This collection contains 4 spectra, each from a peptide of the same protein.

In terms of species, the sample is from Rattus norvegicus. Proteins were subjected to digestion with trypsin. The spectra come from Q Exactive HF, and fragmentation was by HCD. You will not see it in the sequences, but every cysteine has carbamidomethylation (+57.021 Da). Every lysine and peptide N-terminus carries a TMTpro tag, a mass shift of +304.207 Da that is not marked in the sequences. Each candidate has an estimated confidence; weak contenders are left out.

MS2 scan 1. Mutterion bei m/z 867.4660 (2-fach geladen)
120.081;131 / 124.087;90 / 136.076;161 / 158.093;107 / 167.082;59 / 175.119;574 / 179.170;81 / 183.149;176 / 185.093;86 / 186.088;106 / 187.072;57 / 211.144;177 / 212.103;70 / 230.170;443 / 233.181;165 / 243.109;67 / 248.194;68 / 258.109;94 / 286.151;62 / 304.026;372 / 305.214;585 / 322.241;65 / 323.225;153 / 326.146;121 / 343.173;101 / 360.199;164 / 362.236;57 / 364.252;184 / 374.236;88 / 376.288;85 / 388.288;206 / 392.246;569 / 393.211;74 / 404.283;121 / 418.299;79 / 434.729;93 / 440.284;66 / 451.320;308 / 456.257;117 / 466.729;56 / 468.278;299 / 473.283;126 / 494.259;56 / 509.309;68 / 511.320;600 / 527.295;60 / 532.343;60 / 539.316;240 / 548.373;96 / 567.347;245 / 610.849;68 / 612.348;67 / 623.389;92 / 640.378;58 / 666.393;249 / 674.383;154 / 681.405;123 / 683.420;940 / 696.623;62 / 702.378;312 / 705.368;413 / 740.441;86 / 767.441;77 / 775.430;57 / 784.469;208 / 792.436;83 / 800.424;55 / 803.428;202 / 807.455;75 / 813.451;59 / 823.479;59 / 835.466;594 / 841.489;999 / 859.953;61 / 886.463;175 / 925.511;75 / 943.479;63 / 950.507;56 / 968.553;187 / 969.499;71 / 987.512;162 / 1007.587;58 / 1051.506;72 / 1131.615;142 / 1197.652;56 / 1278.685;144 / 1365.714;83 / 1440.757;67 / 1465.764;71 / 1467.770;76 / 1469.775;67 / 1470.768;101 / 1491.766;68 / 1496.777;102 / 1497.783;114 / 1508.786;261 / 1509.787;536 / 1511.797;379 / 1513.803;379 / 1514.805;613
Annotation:
- y1+, 175.119
- y3+, 360.199
- y4+, 473.283
- y6+, 683.420
- y7+, 784.469
- b1+, 392.246
- b2+, 539.316
- b3+, 702.378
- b4+, 803.428
- b6+, 1051.506
- y1-NH3+, 158.093
- y2-NH3+, 286.151
- y3-NH3+, 343.173
- y4-NH3+, 456.257
- y6-NH3+, 666.393
- y7-NH3+, 767.441
- y9-CH4SO+, 968.553
- y10-CH4SO+, 1131.615
- y11-CH4SO+, 1278.685
- b5-CH4SO+, 886.463
- b6-CH4SO+, 987.512
- b8-CH4SO+, 1197.652
- a1+, 364.252
- a2+, 511.320
- a3+, 674.383
- a4+, 775.430
- p-CH4SO++, 835.466
- internal-PLLGQ, 509.309
- imm F, 120.081
- imm Y, 136.076
- tag ion, 305.214
Top candidate: SFYTM[Oxidation]TPLLGQR (99%)

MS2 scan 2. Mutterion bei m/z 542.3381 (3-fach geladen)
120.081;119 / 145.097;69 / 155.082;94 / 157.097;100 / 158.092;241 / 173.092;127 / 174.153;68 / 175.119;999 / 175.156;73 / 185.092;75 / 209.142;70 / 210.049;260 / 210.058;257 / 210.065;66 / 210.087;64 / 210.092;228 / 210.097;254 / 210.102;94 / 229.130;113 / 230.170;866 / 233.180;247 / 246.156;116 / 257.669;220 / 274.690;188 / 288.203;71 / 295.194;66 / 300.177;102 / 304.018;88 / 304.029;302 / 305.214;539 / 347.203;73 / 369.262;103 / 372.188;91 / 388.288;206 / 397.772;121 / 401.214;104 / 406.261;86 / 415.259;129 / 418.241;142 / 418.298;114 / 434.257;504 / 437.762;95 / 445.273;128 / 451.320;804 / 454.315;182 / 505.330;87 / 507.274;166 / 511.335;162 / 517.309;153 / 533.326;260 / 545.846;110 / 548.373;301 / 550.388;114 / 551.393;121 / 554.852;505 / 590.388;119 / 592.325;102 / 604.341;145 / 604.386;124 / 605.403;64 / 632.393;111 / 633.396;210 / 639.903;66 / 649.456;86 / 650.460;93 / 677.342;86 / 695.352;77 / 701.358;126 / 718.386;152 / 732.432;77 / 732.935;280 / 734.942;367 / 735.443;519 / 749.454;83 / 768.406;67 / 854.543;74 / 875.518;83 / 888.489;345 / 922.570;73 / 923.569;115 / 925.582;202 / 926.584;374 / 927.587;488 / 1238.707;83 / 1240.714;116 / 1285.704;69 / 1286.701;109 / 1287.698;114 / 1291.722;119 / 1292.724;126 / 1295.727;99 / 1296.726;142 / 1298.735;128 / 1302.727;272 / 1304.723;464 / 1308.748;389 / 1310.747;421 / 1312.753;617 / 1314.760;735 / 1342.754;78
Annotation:
- y1+, 175.119
- y2+, 246.156
- y3+, 347.203
- y4+, 418.241
- y5+, 517.309
- y6+, 604.341
- y7+, 718.386
- y9+, 888.489
- b1++, 369.262
- b2++, 397.772
- b3++, 454.315
- b4++, 511.335
- b5++, 554.852
- b6++, 604.386
- b7++, 639.903
- y1-NH3+, 158.092
- y2-NH3+, 229.130
- y4-NH3+, 401.214
- y7-NH3+, 701.358
- b5-H2O++, 545.846
- internal-GLNS, 372.188
- tag ion, 305.214
Top candidate: KGLNSVATAR (99%)

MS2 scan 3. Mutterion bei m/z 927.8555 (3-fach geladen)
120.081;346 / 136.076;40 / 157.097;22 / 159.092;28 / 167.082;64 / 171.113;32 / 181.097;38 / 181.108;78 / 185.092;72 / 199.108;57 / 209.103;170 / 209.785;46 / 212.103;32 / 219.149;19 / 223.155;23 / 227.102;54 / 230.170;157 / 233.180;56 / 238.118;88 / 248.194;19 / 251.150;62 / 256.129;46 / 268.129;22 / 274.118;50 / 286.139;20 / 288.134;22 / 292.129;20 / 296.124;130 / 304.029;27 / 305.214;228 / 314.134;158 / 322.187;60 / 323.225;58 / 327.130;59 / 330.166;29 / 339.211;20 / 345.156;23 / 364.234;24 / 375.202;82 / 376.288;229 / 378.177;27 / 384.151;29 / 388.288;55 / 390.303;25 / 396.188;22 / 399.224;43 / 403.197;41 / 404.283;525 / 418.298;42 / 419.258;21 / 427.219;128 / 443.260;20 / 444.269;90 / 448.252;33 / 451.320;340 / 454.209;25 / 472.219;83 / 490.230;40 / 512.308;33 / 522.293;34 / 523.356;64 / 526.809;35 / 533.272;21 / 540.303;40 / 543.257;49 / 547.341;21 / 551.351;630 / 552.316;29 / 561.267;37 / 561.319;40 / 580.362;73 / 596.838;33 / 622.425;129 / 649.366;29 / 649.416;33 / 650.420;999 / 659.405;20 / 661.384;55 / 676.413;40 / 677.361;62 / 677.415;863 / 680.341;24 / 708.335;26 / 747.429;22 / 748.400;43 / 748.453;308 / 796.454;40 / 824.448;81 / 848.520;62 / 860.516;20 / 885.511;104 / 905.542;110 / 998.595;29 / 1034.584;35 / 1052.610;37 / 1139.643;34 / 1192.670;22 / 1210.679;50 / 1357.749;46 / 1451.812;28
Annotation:
- y1+, 451.320
- y2+, 580.362
- y3+, 677.415
- y3++, 339.211
- y4+, 748.453
- y5+, 885.511
- y5++, 443.260
- y6+, 998.595
- b1+, 404.283
- b2+, 551.351
- b3+, 650.420
- b5+, 848.520
- b6+, 905.542
- b7+, 1052.610
- b8+, 1139.643
- b9+, 1210.679
- b10+, 1357.749
- y3-H2O+, 659.405
- y7-H2O++, 547.341
- b9-H2O+, 1192.670
- a1+, 376.288
- a2+, 523.356
- a3+, 622.425
- internal-PS-CO, 157.097
- internal-PS-H2O, 167.082
- internal-PT-CO, 171.113
- internal-PT-H2O, 181.097
- internal-HA-CO, 181.108
- internal-PS, 185.092
- internal-PT, 199.108
- internal-HA, 209.103
- internal-LH-CO, 223.155
- internal-PE, 227.102
- internal-PTG-H2O, 238.118
- internal-LH, 251.150
- internal-PTG, 256.129
- internal-GFS-H2O, 274.118
- internal-GFS, 292.129
- internal-PSE-H2O, 296.124
- internal-PSE, 314.134
- internal-LHA, 322.187
- internal-SEL, 330.166
- internal-LLH, 364.234
- internal-PTGF, 403.197
- internal-PSEL, 427.219
- internal-PTGFS, 490.230
- internal-PSELL, 540.303
- internal-PTGFSA, 561.267
- internal-PSELLH, 677.361
- imm F, 120.081
- tag ion, 305.214
Top candidate: VFVPTGFSAFPSELLHAPEK (99%)

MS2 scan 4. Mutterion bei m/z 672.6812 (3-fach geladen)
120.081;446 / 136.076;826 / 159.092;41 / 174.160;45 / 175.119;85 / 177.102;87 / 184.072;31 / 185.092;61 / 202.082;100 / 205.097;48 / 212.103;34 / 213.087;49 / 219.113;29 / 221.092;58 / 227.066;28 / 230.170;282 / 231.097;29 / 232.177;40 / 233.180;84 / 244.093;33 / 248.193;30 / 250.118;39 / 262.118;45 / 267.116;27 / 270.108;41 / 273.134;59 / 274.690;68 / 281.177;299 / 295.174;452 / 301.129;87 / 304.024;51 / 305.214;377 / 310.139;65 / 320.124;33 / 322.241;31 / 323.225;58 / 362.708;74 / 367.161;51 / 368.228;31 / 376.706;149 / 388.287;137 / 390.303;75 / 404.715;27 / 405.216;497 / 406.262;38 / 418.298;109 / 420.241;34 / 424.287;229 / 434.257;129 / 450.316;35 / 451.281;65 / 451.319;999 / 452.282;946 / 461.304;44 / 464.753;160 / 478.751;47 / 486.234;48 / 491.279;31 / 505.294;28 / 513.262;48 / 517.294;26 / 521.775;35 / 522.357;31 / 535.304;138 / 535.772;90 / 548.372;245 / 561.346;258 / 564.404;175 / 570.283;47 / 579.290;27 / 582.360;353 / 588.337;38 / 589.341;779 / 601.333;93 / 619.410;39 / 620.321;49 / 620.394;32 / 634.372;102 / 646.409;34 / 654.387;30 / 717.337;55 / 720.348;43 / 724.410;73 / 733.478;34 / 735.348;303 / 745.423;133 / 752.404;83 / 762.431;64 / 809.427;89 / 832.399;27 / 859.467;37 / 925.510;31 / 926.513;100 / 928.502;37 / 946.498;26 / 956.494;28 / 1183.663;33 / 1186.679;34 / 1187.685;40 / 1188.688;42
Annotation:
- y1+, 451.319
- y2+, 582.360
- y3+, 745.423
- y4+, 859.467
- y5+, 946.498
- b1+, 452.282
- b2+, 589.341
- b2++, 295.174
- b3+, 752.404
- b3++, 376.706
- b4+, 809.427
- b4++, 405.216
- b5+, 956.494
- b5++, 478.751
- b6++, 535.772
- b7++, 579.290
- b7-H2O++, 570.283
- a1+, 424.287
- a2+, 561.346
- a3+, 724.410
- a5+, 928.502
- internal-GF-CO, 177.102
- internal-NS-H2O, 184.072
- internal-NS, 202.082
- internal-GF, 205.097
- internal-YG, 221.092
- internal-FN, 262.118
- internal-HY-CO, 273.134
- internal-HY, 301.129
- imm F, 120.081
- imm Y, 136.076
- tag ion, 305.214
Top candidate: FHYGFNSNYMK (99%)

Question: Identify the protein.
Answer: Epoxide hydrolase 1 (Ephx1, P07687).

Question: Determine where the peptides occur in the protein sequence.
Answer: FHYGFNSNYMK (81-91), KGLNSVATAR (197-206), SFYTMTPLLGQR (256-267), VFVPTGFSAFPSELLHAPEK (392-411).

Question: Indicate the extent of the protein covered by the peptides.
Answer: They account for 53 of the protein's 455 residues (12%).